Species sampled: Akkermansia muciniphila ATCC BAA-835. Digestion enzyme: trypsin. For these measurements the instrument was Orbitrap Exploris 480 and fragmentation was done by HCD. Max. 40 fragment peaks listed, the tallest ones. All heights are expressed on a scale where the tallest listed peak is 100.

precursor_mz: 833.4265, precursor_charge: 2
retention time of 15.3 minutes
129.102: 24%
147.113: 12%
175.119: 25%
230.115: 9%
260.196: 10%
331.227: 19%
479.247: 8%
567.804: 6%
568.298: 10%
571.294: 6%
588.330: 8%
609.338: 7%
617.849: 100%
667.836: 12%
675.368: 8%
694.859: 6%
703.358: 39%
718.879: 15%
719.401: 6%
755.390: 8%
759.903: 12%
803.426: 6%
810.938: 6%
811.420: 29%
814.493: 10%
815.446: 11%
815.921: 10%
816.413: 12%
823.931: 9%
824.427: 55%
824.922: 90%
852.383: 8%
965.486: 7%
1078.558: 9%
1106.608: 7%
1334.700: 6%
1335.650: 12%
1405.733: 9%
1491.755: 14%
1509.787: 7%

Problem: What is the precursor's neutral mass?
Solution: Subtract 1.00728 from the m/z and multiply the result by 2: 1664.838 Da.

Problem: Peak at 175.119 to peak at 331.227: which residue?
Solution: Measured gap 156.108 versus residue mass 156.101: a match to arginine (R).

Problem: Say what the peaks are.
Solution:
175.119,y1
331.227,y2
588.330,y5
814.493,y7
1106.608,y9
617.849,y10^2+
675.368,y11^2+
718.879,y12^2+
230.115,b2
852.383,b7
1078.558,b9
1335.650,b12
1491.755,b13
571.294,y5-NH3
609.338,y10-NH3^2+
824.427,precursor-H2O^2+
824.922,precursor-NH3^2+

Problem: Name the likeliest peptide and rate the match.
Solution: TQSDKYELIAGERR (prob. 90%)

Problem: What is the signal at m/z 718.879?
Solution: m/z 718.879 = y12^2+; the last 12 residues (SDKYELIAGERR), charge 2+.

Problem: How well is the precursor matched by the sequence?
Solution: Calc. m/z 833.4314, error -5.8 ppm.

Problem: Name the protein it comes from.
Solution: ParB-like partition protein (Amuc_0133, B2ULT3), residues 77 to 90.